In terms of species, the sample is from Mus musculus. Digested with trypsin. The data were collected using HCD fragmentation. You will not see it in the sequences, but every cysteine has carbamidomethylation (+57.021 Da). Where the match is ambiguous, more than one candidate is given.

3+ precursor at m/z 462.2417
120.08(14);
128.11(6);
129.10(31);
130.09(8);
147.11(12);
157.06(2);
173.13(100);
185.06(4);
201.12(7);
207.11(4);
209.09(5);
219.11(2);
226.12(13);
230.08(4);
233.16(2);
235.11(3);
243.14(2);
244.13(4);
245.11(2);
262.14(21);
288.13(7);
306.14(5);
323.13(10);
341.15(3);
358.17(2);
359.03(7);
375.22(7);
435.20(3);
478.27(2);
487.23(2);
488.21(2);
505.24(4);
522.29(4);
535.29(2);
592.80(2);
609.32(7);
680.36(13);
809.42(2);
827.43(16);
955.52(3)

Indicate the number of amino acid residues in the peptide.
12 residues in total.

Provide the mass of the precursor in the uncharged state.
Applying (m/z − 1.00728) × 3 yields 1383.703 Da.

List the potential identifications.
SLNDKFASFIDK (very high)

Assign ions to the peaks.
120.08 = imm. F | 129.10 = y1-H2O | 130.09 = y1-NH3 | 147.11 = y1 | 173.13 = a2 | 201.12 = b2 | 207.11 = internal SF-CO | 219.11 = internal FA | 230.08 = internal ND | 235.11 = internal SF | 244.13 = y2-H2O | 245.11 = y2-NH3 | 262.14 = y2 | 288.13 = internal FAS-H2O | 306.14 = internal FAS | 358.17 = internal NDK | 375.22 = y3 | 478.27 = y8^2+ | 505.24 = internal NDKF | 522.29 = y4 | 592.80 = y10^2+ | 609.32 = y5 | 680.36 = y6 | 809.42 = y7-H2O | 827.43 = y7 | 955.52 = y8

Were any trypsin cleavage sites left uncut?
1 missed, following K5.

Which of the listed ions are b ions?
b2.

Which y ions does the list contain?
y1, y2, y3, y4, y5, y6, y7, y8 and y10.

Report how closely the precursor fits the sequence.
The deviation from the calculated m/z of 462.2418 is -0.1 ppm.